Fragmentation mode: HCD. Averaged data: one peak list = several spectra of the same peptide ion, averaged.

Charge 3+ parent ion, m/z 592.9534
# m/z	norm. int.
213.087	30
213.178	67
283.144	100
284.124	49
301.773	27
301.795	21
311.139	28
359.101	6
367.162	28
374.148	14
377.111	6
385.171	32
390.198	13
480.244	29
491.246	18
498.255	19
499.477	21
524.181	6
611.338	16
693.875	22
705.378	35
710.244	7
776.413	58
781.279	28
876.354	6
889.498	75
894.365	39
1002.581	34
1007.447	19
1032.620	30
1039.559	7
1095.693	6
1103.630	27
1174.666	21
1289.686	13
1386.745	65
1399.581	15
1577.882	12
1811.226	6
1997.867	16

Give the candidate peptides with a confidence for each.
1) YFPDAT[+79.9663]ILALTTNEK (98%)

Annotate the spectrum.
283.144 is a2; 284.124 is PDA internal; 311.139 is b2; 390.198 is y3; 491.246 is y4; 705.378 is y6; 776.413 is y7; 889.498 is y8; 1002.581 is y9; 1289.686 is b12-H3PO4

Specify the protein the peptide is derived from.
Pyruvate kinase I (pykF, P0AD61), residues 390 to 404.

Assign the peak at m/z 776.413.
m/z 776.413: y7, the last 7 residues (ALTTNEK), charge 1+.